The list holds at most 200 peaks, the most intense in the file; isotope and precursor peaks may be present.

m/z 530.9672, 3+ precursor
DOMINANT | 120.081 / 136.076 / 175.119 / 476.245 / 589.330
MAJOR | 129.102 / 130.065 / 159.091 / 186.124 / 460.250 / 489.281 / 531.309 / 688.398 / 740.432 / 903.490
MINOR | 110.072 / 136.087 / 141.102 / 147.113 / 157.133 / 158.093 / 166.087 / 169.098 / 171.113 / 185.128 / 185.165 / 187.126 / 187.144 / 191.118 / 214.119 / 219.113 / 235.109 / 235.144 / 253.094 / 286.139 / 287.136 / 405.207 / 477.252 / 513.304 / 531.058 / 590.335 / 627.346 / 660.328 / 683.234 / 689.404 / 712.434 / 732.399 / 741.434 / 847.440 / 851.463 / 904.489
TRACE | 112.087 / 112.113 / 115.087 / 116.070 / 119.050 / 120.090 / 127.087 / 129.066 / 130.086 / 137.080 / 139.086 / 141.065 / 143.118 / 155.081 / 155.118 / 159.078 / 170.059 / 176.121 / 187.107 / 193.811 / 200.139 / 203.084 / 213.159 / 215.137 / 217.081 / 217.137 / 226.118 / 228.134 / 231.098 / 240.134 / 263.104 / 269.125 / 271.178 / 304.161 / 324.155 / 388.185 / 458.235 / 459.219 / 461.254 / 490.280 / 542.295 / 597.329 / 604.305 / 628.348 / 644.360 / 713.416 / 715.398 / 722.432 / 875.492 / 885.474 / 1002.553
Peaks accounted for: 112.087 R-NH3 immonium, 129.066 internal AG, 136.076 Y immonium, 137.080 Y immonium isotope, 143.118 internal GL-CO, 157.133 internal AL-CO, 158.093 y1-NH3, 171.113 internal GL, 175.119 y1, 176.121 y1 isotope, 185.128 internal AL, 185.165 internal VL-CO, 200.139 b2, 213.159 internal VL, 228.134 internal GGL, 231.098 internal TE, 287.136 y2-NH3, 304.161 y2, 388.185 y3-NH3, 405.207 y3, 458.235 y4-H2O, 459.219 y4-NH3, 476.245 y4, 477.252 y4 isotope, 513.304 b5, 589.330 y5, 590.335 y5 isotope, 627.346 b7, 628.348 b7 isotope, 644.360 b13 2+, 688.398 y6, 689.404 y6 isotope, 712.434 a8, 740.432 b8, 741.434 b8 isotope, 851.463 y7, 875.492 a9, 885.474 b9-H2O, 903.490 b9, 904.489 b9 isotope, 1002.553 b10
Call: KALEAGGLYVLATER, probability 0.99
Mods: none | Elemental formula: C71H119N19O22 | Theoretical neutral mass: 1589.8777 Da | Order not shown by the fragments: K1-A2, L3-A5

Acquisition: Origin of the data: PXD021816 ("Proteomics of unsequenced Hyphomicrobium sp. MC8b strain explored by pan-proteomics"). The specimen is from Hyphomicrobium sp. MC8b. Conditions of this sample: strain: MC8b; material: cells; medium: mineral minimal medium; time: exponential phase; genome: PRJEB40967. The digestion used trypsin. Analysis was carried out on Q Exactive HF.